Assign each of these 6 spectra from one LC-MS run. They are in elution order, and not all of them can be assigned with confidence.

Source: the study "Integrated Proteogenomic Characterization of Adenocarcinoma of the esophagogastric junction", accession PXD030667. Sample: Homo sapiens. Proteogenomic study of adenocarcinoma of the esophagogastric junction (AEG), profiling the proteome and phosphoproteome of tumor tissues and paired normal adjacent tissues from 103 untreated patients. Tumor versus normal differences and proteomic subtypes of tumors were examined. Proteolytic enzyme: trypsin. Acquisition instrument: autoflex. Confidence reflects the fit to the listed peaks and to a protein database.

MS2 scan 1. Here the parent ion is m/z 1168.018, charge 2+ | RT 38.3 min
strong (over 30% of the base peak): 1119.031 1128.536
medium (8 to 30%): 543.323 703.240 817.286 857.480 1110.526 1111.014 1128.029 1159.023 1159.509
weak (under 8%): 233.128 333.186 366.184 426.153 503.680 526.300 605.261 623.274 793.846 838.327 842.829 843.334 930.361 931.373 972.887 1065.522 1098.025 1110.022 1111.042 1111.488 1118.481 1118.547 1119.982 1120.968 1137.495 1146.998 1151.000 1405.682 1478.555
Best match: TRS(+79.97)YDNLTTAC(+57.02)DNTVPLASR (moderate) / T(+79.97)RSYDNLTTAC(+57.02)DNTVPLASR (very low) / TRSY(+79.97)DNLTTAC(+57.02)DNTVPLASR (very low)
What each peak is (first sequence): 333.186 y3, 543.323 y5, 857.480 y8, 1405.682 y13, 703.240 b5, 817.286 b6, 930.361 b7, 1478.555 b12, 526.300 y5-NH3, 605.261 b5-H3PO4, 838.327 b14-H2O 2+, 1119.031 prec-H3PO4 2+, 1159.023 prec-H2O 2+, 1159.509 prec-NH3 2+

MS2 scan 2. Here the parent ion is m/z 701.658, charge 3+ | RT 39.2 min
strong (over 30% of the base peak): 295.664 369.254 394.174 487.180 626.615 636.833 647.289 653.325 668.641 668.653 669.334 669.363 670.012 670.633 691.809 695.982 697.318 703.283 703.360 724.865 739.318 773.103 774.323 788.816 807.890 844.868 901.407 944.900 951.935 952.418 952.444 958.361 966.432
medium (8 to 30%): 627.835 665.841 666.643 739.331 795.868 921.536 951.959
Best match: SLTLLPHGTPNSAS(+79.97)PC(+57.02)SQR (low) / SLTLLPHGT(+79.97)PNSASPC(+57.02)SQR (very low) / SLTLLPHGTPNS(+79.97)ASPC(+57.02)SQR (very low)
What each peak is (first sequence): 647.289 y5, 844.868 y15 2+, 901.407 y16 2+, 951.935 y17 2+, 394.174 y7-H3PO4 2+, 739.331 y14-H3PO4 2+, 795.868 y15-H3PO4 2+, 636.833 b13-NH3 2+, 695.982 prec-NH3 3+, 952.444 y17 2+ isotope

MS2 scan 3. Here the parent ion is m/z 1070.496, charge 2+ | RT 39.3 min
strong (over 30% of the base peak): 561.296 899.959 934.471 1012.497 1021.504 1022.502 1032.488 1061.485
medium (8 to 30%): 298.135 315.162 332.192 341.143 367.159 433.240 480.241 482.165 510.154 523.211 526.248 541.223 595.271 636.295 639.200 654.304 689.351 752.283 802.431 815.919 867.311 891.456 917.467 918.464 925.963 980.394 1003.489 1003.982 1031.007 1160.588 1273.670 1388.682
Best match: SSS(+79.97)PAELDLKDDLQQTQGK (very high)
Mods: phosphorylation on S3
Formula: C85H143N24O38P
What each peak is: 332.192 y3, 433.240 y4, 561.296 y5, 689.351 y6, 802.431 y7, 917.467 y8, 1032.488 y9, 1160.588 y10, 1273.670 y11, 1388.682 y12, 815.919 y14 2+, 899.959 y16 2+, 510.154 b5, 639.200 b6, 752.283 b7, 867.311 b8, 980.394 b9, 315.162 y3-NH3, 891.456 y16-NH3 2+, 934.471 y17-H3PO4 2+, 341.143 b4-H3PO4, 541.223 b6-H3PO4, 654.304 b7-H3PO4, 482.165 a5, 1021.504 prec-H3PO4 2+, 1061.485 prec-H2O 2+, 526.248 PAELD internal, 918.464 y8 isotope

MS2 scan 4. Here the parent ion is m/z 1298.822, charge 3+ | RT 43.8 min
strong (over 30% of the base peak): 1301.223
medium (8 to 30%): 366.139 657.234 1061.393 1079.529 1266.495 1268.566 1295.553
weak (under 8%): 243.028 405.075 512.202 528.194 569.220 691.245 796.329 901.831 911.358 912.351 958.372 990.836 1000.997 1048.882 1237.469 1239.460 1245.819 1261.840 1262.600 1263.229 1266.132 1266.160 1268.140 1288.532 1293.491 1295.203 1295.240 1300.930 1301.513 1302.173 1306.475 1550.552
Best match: GSAPHS(+79.97)ESDLPEQEEEILGS(+79.97)DDDEQEDPNDYC(+57.02)K (very low) / GS(+79.97)APHSESDLPEQEEEILGS(+79.97)DDDEQEDPNDYC(+57.02)K (very low) / GSAPHSES(+79.97)DLPEQEEEILGS(+79.97)DDDEQEDPNDYC(+57.02)K (very low)
What each peak is (first sequence): 796.329 y6, 911.358 y7, 1061.393 b10, 901.831 b16 2+, 958.372 b17 2+, 1266.160 prec-H3PO4 3+, 1266.495 prec-H3PO4 3+ isotope

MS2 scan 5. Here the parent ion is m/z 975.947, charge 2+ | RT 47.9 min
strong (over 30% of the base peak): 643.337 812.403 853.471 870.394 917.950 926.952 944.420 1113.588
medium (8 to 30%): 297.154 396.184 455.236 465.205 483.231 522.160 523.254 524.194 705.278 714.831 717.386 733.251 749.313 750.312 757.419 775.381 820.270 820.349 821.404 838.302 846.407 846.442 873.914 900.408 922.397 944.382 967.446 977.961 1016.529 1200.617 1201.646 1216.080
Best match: PNPSS(+79.97)TSSPYPLPEEIR (moderate) / PNPSSTS(+79.97)SPYPLPEEIR (very low) / PNPSST(+79.97)SSPYPLPEEIR (very low)
What each peak is (first sequence): 643.337 y5, 853.471 y7, 1016.529 y8, 1113.588 y9, 1200.617 y10, 870.394 y15 2+, 396.184 b4, 838.302 b8, 821.404 y15-H3PO4 2+, 465.205 b5-H3PO4, 733.251 b7-H2O, 926.952 prec-H3PO4 2+

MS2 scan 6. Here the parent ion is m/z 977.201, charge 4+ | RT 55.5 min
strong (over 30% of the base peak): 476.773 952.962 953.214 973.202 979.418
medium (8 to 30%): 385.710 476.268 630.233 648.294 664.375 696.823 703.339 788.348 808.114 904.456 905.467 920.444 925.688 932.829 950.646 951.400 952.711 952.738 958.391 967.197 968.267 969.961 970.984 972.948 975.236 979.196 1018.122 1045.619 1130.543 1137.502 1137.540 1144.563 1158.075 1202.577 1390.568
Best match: QSPPLPGREEEPGLGDSGIQSTPGSGHAPRTSSSSDDSK picked at isotope +1 (very low) / SDNSDIRPSGS(+79.97)PPPPTLPASPSNHVSS(+79.97)LPPFIAPPGR (very low) / SDNSDIRPSGS(+79.97)PPPPTLPAS(+79.97)PSNHVSSLPPFIAPPGR (very low) / SDNSDIRPSGS(+79.97)PPPPTLPASPSNHVS(+79.97)SLPPFIAPPGR (very low)
What each peak is (first sequence): 788.348 y16 2+, 1202.577 b11-H2O